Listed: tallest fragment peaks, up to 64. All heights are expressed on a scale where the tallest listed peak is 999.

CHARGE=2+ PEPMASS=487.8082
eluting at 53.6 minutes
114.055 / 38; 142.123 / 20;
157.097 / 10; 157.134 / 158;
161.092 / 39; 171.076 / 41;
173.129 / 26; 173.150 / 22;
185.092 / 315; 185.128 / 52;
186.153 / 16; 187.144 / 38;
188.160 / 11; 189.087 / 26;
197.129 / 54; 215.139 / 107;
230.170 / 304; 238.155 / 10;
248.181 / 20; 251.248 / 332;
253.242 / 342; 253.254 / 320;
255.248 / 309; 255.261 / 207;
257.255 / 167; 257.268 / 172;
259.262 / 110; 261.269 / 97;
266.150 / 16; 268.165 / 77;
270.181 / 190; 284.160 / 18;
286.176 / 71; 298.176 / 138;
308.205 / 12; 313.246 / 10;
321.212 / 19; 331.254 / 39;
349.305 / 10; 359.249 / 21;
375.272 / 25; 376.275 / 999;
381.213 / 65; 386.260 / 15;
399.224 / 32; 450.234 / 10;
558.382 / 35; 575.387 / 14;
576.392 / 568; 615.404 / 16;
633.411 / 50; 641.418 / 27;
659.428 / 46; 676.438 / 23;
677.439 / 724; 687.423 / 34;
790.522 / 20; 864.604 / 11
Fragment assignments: y1 376.28, y3 576.39, y4 677.44, y5 790.52, b1 114.06, b2 185.09, b3 298.18, b4 399.22, y1-NH3 359.25, y3-H2O 558.38, y4-H2O 659.43, b4-H2O 381.21, a2 157.10, a3 270.18, AI-CO internal 157.13, TS-CO internal 161.09, TS-H2O internal 171.08, AI internal 185.13, IT-CO internal 187.14, TS internal 189.09, IT-H2O internal 197.13, IT internal 215.14, AIT-H2O internal 268.17, AIT internal 286.18, cleaved tag 230.17
Interpretation: [Acetyl]-AAITSIK[TMT6plex]
Assignment confidence: very high
Not ruled out: none
Mods: acetylation on the N-terminus and a TMT 6/10/11-plex tag on K7
Elemental formula: C41[13C]4H80N9[15N]O13
Theoretical neutral mass: 973.6011 Da
Intensity explained: 62%
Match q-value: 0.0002
Protein's organism: Pisum sativum
Neutral mass: 973.602 Da
Stretches of unproven order: S5-I6

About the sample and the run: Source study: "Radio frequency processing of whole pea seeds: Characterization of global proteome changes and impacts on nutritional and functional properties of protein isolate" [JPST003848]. Origin (species): Lathyrus oleraceus subsp. oleraceus. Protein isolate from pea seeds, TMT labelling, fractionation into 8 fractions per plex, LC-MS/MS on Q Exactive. Recorded for this sample: material: seed protein isolate. The proteins were cleaved with trypsin. Source instrument: Q Exactive.